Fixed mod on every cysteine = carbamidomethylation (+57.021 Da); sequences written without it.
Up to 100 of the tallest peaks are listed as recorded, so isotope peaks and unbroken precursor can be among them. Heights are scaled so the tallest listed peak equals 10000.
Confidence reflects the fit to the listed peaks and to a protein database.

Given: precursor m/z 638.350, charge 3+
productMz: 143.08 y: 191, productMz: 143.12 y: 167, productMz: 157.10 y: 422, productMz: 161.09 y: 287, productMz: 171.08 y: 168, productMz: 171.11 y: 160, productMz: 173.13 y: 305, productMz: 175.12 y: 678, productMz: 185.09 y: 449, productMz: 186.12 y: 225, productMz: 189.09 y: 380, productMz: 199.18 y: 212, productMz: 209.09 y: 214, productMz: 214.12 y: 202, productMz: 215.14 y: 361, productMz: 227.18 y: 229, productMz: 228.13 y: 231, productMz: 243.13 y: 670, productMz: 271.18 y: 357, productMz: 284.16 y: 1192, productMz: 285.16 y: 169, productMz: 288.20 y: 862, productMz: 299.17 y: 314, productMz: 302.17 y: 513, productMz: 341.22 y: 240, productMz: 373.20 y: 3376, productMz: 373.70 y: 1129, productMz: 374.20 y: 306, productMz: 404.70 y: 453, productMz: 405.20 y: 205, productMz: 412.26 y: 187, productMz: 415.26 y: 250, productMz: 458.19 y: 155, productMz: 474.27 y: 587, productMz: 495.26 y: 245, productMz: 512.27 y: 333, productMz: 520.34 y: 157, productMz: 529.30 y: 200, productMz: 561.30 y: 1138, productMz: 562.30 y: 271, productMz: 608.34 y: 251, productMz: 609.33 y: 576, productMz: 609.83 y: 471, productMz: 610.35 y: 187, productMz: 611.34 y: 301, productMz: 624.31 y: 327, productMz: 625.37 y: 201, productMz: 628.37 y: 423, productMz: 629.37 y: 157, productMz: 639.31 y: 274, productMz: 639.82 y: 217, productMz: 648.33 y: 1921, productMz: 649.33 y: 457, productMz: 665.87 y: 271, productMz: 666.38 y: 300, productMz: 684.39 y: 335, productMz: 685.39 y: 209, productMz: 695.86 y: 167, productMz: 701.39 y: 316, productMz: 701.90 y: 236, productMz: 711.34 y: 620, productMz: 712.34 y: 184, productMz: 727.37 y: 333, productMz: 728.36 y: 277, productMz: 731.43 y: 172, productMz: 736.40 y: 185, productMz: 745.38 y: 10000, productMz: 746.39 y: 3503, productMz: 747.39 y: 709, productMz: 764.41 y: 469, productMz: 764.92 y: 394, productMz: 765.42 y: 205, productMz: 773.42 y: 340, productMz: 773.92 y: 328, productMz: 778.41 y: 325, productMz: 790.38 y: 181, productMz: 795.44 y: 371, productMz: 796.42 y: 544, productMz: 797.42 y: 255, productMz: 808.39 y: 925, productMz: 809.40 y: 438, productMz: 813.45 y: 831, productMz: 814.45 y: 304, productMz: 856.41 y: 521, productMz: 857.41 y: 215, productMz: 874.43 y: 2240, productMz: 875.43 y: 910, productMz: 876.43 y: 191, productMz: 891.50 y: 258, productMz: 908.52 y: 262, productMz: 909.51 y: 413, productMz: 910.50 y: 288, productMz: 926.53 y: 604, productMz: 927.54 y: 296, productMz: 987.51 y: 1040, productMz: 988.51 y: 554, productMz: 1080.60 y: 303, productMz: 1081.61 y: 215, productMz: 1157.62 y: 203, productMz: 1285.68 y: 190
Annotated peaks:
175.12	y1 +R
288.20	y2 +I
474.27	y4 +GE
561.30	y5 +S
648.33	y6 +S
745.38	y7 +P
373.20	y7^2
874.43	y8 +E
987.51	y9 +L
1157.62	y11 +GL
1285.68	y13 +GA
189.09	b2 +ST
302.17	b3 +L
415.26	b4 +L
529.30	b5 +N
628.37	b6 +V
813.45	b9 +GAG
926.53	b10 +L
271.18	y2-NH3
727.37	y7-H2O
728.36	y7-NH3
856.41	y8-H2O
857.41	y8-NH3
171.08	b2-H2O
284.16	b3-H2O
512.27	b5-NH3
611.34	b6-NH3
795.44	b9-H2O
796.42	b9-NH3
908.52	b10-H2O
909.51	b10-NH3
161.09	a2
143.12	int GL-CO
157.10	int VG
171.11	int GL
185.09	int PS
186.12	int NV-CO
199.18	int LL-CO
214.12	int NV
215.14	int TL
227.18	int LL
228.13	int LN
243.13	int LE
299.17	int GAGL
341.22	int LLN
458.19	int PSSGE
285.16	b3-H2O+i
373.70	y7^2+i
374.20	y7^2+2i
562.30	y5+i
629.37	b6+i
649.33	y6+i
746.39	y7+i
747.39	y7+2i
797.42	b9-NH3+i
814.45	b9+i
875.43	y8+i
876.43	y8+2i
910.50	b10-NH3+i
927.54	b10+i
988.51	y9+i
Peptide: STLLNVGAGLLEPSSGEIR
Reliability: confident
Close rivals: none found
Mods: none | Monoisotopic mass: 1912.0266 Da | Intensity explained: 79% | Bond coverage: 15 of 18 | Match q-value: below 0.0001 | Protein's organism: Cupriavidus necator | Measured neutral mass: 1912.028 Da

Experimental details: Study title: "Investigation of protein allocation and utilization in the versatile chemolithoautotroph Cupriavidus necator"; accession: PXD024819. Sample from Cupriavidus necator H16. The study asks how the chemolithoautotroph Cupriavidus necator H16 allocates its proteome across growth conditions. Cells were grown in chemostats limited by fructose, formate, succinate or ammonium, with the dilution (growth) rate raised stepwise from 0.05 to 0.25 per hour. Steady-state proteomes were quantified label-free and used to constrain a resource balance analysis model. The sample: strain: H16 (DSM 428); genome: GCA_000009285.2; material: whole cells; setting: chemostat steady state; medium: minimal medium, ammonium limitation (fructose carbon source); dilution rate: 0.20 per hour. Proteolytic enzyme: trypsin. Mass spectrometer Q Exactive HF, fragmentation HCD.